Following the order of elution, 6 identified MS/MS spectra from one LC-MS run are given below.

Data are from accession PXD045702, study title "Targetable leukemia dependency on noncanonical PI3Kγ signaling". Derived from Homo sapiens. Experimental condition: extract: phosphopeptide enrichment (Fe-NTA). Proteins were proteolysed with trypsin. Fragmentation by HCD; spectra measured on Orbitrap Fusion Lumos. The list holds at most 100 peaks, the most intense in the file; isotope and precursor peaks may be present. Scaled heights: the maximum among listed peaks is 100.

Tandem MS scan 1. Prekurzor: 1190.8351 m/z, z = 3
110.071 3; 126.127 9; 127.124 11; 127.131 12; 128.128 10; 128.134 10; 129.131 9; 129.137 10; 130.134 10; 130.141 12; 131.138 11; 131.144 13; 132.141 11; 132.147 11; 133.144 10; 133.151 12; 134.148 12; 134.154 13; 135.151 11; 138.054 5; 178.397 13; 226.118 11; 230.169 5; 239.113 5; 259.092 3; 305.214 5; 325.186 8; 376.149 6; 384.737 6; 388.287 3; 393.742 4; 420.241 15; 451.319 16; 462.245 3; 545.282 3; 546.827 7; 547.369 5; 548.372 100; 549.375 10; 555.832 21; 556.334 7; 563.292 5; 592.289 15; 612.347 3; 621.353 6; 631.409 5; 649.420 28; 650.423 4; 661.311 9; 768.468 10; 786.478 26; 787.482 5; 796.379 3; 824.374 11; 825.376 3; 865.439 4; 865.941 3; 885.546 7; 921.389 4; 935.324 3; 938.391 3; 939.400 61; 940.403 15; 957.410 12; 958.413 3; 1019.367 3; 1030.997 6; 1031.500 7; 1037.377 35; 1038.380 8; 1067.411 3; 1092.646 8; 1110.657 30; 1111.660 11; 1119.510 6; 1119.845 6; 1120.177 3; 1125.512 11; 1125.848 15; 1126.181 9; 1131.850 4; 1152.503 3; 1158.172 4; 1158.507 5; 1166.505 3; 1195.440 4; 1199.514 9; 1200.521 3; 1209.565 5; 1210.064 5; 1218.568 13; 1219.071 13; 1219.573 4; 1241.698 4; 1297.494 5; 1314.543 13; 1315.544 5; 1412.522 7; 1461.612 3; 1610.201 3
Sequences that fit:
  [TMTpro]-DGDS[Phospho]YDPYDFS[Phospho]DTEEEMPQVHTPK[TMTpro] (0.95)
Monoisotopic mass: 3569.4756 Da
Mass error: +2.2 ppm
Cleavages seen: 13 of 23
What each peak is:
110.07	immonium H
126.13	tag reporter
127.12	tag reporter
127.13	tag reporter
128.13	tag reporter
128.13	tag reporter
129.13	tag reporter
129.14	tag reporter
130.13	tag reporter
130.14	tag reporter
131.14	tag reporter
131.14	tag reporter
132.14	tag reporter
132.15	tag reporter
133.14	tag reporter
133.15	tag reporter
134.15	tag reporter
134.15	tag reporter
135.15	tag reporter
226.12	internal-PQ
239.11	internal-HT
259.09	internal-EE
305.21	whole tag
325.19	internal-PQV
376.15	internal-YDP
384.74	y4-H2O++
393.74	y4++
420.24	b1
451.32	y1
462.25	internal-PQVH
546.83	y7-H2O++
548.37	y2
549.38	y2 13C
555.83	y7++
556.33	y7++ 13C
563.29	internal-PQVHT
592.29	b3
612.35	y8-H2O++
621.35	y8++
631.41	y3-H2O
649.42	y3
650.42	y3 13C
661.31	b4-H3PO4
768.47	y4-H2O
786.48	y4
787.48	y4 13C
824.37	b5-H3PO4
825.38	b5-H3PO4 13C
865.44	y12++
865.94	y12++ 13C
885.55	y5
939.40	b6-H3PO4
940.40	b6-H3PO4 13C
1019.37	b6-H2O
1031.00	y15-H3PO4++
1031.50	y15-H3PO4++ 13C
1037.38	b6
1038.38	b6 13C
1092.65	y7-H2O
1110.66	y7
1111.66	y7 13C
1158.17	precursor-H3PO4+++
1158.51	precursor-H3PO4+++ 13C
1199.51	b8-H3PO4
1200.52	b8-H3PO4 13C
1218.57	y18-H3PO4++
1219.07	y18-H3PO4++ 13C
1219.57	y18-H3PO4++ 13C2
1241.70	y8
1297.49	b8
1314.54	b9-H3PO4
1315.54	b9-H3PO4 13C
1412.52	b9
1461.61	b10-H3PO4

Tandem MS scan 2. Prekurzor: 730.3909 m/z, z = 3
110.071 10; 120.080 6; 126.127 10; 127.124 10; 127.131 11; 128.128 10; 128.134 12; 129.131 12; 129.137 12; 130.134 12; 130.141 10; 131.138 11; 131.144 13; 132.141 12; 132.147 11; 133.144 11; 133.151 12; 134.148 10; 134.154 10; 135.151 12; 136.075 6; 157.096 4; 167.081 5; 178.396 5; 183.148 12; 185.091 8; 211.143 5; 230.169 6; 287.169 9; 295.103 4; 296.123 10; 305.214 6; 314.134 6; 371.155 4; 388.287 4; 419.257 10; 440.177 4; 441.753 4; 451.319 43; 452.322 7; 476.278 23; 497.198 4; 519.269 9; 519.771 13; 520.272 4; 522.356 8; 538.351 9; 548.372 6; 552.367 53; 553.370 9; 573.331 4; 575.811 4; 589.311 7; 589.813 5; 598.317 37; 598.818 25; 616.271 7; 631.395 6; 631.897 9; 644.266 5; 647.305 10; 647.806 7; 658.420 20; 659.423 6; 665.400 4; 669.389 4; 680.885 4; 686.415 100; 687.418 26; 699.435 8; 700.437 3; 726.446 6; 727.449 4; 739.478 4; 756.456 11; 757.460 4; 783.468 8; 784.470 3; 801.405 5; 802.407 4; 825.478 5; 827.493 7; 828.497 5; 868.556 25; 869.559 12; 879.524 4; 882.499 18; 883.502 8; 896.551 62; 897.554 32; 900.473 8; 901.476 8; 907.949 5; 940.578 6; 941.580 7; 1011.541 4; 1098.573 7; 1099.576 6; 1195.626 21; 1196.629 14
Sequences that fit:
  [TMTpro]-NGPLPIPSEGS[Phospho]GFTK[TMTpro] (0.99)
Monoisotopic mass: 2188.1426 Da
Mass error: +3.8 ppm
Cleavages seen: 10 of 14
What each peak is:
120.08	immonium F
126.13	tag reporter
127.12	tag reporter
127.13	tag reporter
128.13	tag reporter
128.13	tag reporter
129.13	tag reporter
129.14	tag reporter
130.13	tag reporter
130.14	tag reporter
131.14	tag reporter
131.14	tag reporter
132.14	tag reporter
132.15	tag reporter
133.14	tag reporter
133.15	tag reporter
134.15	tag reporter
134.15	tag reporter
135.15	tag reporter
157.10	internal-PS-CO
167.08	internal-PS-H2O
183.15	internal-PL-CO
185.09	internal-PS
211.14	internal-PL
296.12	internal-PSE-H2O
305.21	whole tag
314.13	internal-PSE
371.16	internal-PSEG
419.26	b1
441.75	y6-H3PO4++
451.32	y1
452.32	y1 13C
476.28	b2
552.37	y2
553.37	y2 13C
573.33	b3
598.32	y9-H3PO4++
598.82	y9-H3PO4++ 13C
647.31	y9++
647.81	y9++ 13C
658.42	a4
659.42	a4 13C
669.39	b4-NH3
686.42	b4
687.42	b4 13C
699.44	y3
700.44	y3 13C
756.46	y4
757.46	y4 13C
783.47	b5
784.47	b5 13C
825.48	y5-H3PO4
868.56	a6
869.56	a6 13C
879.52	b6-NH3
882.50	y6-H3PO4
883.50	y6-H3PO4 13C
896.55	b6
897.55	b6 13C
1011.54	y7-H3PO4
1098.57	y8-H3PO4
1099.58	y8-H3PO4 13C
1195.63	y9-H3PO4
1196.63	y9-H3PO4 13C

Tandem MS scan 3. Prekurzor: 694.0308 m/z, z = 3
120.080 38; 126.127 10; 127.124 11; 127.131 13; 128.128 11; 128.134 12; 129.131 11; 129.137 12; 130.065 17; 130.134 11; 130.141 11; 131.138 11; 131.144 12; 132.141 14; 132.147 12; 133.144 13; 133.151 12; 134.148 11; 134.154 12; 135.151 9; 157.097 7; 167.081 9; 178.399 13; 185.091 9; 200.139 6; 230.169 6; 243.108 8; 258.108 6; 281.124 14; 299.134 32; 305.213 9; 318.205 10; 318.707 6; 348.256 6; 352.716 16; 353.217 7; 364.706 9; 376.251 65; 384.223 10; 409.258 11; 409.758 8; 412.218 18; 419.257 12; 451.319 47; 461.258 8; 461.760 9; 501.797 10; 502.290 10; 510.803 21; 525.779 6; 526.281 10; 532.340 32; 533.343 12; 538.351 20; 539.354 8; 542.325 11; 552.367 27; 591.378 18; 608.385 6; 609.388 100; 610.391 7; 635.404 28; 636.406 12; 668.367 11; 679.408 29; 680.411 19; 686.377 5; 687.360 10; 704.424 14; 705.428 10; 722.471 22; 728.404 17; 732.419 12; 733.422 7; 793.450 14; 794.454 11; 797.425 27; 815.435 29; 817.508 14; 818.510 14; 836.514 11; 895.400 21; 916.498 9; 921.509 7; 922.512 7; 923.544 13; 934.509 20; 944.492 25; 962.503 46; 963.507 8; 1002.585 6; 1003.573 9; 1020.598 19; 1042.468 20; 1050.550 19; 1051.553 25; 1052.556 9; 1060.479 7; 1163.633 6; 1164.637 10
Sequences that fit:
  [TMTpro]-APS[Phospho]WSFPSNLGTK[TMTpro] (0.99)
Monoisotopic mass: 2079.0687 Da
Mass error: +0.9 ppm
Cleavages seen: 8 of 12
What each peak is:
120.08	immonium F
126.13	tag reporter
127.12	tag reporter
127.13	tag reporter
128.13	tag reporter
128.13	tag reporter
129.13	tag reporter
129.14	tag reporter
130.13	tag reporter
130.14	tag reporter
131.14	tag reporter
131.14	tag reporter
132.14	tag reporter
132.15	tag reporter
133.14	tag reporter
133.15	tag reporter
134.15	tag reporter
134.15	tag reporter
135.15	tag reporter
157.10	internal-PS-CO
167.08	internal-PS-H2O
185.09	internal-PS
281.12	internal-PSN-H2O
299.13	internal-PSN
305.21	whole tag
348.26	a1
376.25	b1
412.22	internal-PSNL
451.32	y1
501.80	y7-H2O++
502.29	y7-NH3++
510.80	y7++
542.33	b3-H3PO4
552.37	y2
591.38	y3-H2O
609.39	y3
610.39	y3 13C
722.47	y4
728.40	b4-H3PO4
815.44	b5-H3PO4
818.51	y5-H2O
836.51	y5
895.40	b5-H2O
923.54	y6
962.50	b6-H3PO4
963.51	b6-H3PO4 13C
1002.59	y7-H2O
1003.57	y7-NH3
1020.60	y7
1042.47	b6-H2O
1060.48	b6

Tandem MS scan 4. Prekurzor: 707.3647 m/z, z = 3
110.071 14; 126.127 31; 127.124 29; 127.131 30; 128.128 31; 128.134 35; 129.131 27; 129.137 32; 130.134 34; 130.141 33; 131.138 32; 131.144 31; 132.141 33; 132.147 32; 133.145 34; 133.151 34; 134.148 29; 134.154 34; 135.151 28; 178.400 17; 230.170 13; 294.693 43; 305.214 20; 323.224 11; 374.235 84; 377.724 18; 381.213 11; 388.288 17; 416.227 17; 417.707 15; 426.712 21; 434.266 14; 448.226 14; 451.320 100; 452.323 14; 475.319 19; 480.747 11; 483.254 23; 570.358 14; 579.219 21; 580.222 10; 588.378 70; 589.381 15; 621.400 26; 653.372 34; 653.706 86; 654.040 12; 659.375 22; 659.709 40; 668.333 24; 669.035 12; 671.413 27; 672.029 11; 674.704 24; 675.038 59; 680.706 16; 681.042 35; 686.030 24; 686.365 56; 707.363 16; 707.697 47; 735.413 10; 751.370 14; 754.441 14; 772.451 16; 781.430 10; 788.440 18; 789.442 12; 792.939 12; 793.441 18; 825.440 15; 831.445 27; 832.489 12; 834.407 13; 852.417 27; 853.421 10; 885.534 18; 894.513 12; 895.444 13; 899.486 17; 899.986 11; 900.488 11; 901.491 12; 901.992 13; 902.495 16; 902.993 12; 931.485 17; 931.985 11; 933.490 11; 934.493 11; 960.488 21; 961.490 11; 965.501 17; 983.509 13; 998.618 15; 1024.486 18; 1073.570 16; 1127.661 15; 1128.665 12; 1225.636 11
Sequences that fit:
  [TMTpro]-S[Phospho]PVTTLLEC[Carbamidomethyl]M[Oxidation]HK[TMTpro] (0.99)
Monoisotopic mass: 2119.0704 Da
Mass error: +0.9 ppm
Cleavages seen: 7 of 11
What each peak is:
110.07	immonium H
126.13	tag reporter
127.12	tag reporter
127.13	tag reporter
128.13	tag reporter
128.13	tag reporter
129.13	tag reporter
129.14	tag reporter
130.13	tag reporter
130.14	tag reporter
131.14	tag reporter
131.14	tag reporter
132.14	tag reporter
132.15	tag reporter
133.15	tag reporter
133.15	tag reporter
134.15	tag reporter
134.15	tag reporter
135.15	tag reporter
294.69	y2++
305.21	whole tag
416.23	y4-CH4SO++
448.23	y4++
451.32	y1
452.32	y1 13C
570.36	b3-H3PO4
588.38	y2
589.38	y2 13C
668.33	b3
671.41	y3-CH4SO
674.70	precursor-H3PO4+++
686.03	precursor-CH4SO+++
686.37	precursor-CH4SO+++ 13C
707.36	precursor+++
735.41	y3
751.37	b4-H2O
772.45	b5-H3PO4
831.45	y4-CH4SO
852.42	b5-H2O
853.42	b5-H2O 13C
885.53	b6-H3PO4
895.44	y4
960.49	y5-CH4SO
961.49	y5-CH4SO 13C
965.50	b6-H2O
983.51	b6
998.62	b7-H3PO4
1024.49	y5
1073.57	y6-CH4SO
1127.66	b8-H3PO4
1128.67	b8-H3PO4 13C
1225.64	b8

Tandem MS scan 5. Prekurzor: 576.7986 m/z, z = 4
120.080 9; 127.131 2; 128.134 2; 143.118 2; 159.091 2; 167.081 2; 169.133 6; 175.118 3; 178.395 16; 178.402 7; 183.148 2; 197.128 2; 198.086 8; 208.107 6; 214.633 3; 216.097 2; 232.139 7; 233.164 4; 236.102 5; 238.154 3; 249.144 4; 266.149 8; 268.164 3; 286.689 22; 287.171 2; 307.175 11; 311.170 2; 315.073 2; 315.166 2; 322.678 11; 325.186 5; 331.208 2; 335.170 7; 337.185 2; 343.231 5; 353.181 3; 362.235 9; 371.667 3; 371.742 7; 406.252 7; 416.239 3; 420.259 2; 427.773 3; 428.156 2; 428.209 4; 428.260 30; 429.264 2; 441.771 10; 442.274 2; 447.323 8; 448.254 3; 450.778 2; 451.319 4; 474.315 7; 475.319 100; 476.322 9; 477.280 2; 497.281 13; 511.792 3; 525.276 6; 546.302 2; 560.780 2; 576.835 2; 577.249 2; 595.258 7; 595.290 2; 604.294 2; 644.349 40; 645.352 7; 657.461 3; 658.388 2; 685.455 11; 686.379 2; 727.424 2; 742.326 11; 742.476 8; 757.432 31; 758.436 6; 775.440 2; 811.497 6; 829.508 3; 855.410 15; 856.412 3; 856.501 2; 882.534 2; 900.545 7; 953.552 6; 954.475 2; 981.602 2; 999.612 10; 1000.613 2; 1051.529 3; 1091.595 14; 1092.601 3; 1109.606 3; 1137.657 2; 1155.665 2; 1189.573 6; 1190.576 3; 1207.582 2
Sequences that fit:
  [TMTpro]-GLPLGSAVSS[Phospho]PVLFS[Phospho]PVGR (0.95)
Monoisotopic mass: 2303.1652 Da
Mass error: +0.0 ppm
Cleavages seen: 16 of 18
What each peak is:
120.08	immonium F
127.13	tag reporter
128.13	tag reporter
169.13	internal-PV-CO
175.12	y1
197.13	internal-PV
198.09	internal-GSA-H2O
214.63	y4++
216.10	internal-GSA
232.14	y2
249.14	y5-H3PO4++
268.16	internal-PLG
315.07	internal-FS[Phospho]
315.17	internal-GSAV
322.68	y6-H3PO4++
331.21	y3
362.24	b1
371.67	y6++
428.16	internal-LFS[Phospho]
428.21	y7++
428.26	y4
429.26	y4 13C
447.32	a2
475.32	b2
476.32	b2 13C
477.28	y9-H3PO4++
497.28	y5-H3PO4
560.78	y10-H3PO4++
595.26	y5
604.29	y11-H3PO4++
644.35	y6-H3PO4
645.35	y6-H3PO4 13C
657.46	a4
685.46	b4
742.33	y6
742.48	b5
757.43	y7-H3PO4
758.44	y7-H3PO4 13C
811.50	b6-H2O
829.51	b6
855.41	y7
856.41	y7 13C
856.50	y8-H3PO4
882.53	b7-H2O
900.55	b7
953.55	y9-H3PO4
954.48	y8
981.60	b8-H2O
999.61	b8
1000.61	b8 13C
1051.53	y9
1155.67	b10-H3PO4
1207.58	y11-H3PO4

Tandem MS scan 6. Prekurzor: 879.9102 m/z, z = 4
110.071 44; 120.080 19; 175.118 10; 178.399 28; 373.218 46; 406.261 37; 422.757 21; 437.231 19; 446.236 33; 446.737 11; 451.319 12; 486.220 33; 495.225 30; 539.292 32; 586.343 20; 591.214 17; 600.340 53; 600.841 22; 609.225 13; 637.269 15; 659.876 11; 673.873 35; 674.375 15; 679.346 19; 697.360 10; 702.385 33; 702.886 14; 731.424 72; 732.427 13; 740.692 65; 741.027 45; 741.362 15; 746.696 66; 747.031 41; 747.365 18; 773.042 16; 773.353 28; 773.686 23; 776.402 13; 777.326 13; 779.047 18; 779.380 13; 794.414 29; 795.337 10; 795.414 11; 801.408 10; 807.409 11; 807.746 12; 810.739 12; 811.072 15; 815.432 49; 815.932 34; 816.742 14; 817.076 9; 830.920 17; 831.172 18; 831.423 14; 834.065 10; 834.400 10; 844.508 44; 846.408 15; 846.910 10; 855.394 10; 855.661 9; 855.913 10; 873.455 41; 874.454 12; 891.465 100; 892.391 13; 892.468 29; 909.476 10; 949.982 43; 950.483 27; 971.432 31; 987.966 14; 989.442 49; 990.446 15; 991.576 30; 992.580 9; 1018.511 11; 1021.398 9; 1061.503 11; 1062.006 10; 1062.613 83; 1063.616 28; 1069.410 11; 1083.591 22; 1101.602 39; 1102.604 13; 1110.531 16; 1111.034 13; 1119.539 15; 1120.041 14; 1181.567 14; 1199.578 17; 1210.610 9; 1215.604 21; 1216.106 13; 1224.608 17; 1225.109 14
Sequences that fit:
  [TMTpro]-TPLDLFAHFGPEPGDHS[Phospho]DPLPPSAPS[Phospho]PTR (0.99)
Monoisotopic mass: 3515.6125 Da
Mass error: -0.2 ppm
Cleavages seen: 18 of 28
What each peak is:
110.07	immonium H
120.08	immonium F
175.12	y1
373.22	y3
406.26	b1
446.24	y9-H3PO4++
446.74	y9-H3PO4++ 13C
486.22	y9-H2O++
495.23	y9++
539.29	y5-H3PO4
600.34	b8++
600.84	b8++ 13C
637.27	y5
673.87	b9++
674.38	b9++ 13C
679.35	b16+++
697.36	y7-H3PO4
702.39	b10++
702.89	b10++ 13C
731.42	b4
732.43	b4 13C
773.35	b18+++
773.69	b18+++ 13C
777.33	y7-H2O
794.41	y8-H3PO4
795.34	y7
795.41	y8-H3PO4 13C
815.43	b12++
815.93	b12++ 13C
844.51	b5
891.47	y9-H3PO4
892.39	y8
892.47	y9-H3PO4 13C
949.98	b15++
950.48	b15++ 13C
971.43	y9-H2O
989.44	y9
990.45	y9 13C
991.58	b6
992.58	b6 13C
1018.51	b16++
1062.61	b7
1063.62	b7 13C
1101.60	y11-H3PO4
1102.60	y11-H3PO4 13C
1110.53	b18-H3PO4++
1111.03	b18-H3PO4++ 13C
1181.57	y11-H2O
1199.58	y11
1215.60	b20-H3PO4++
1216.11	b20-H3PO4++ 13C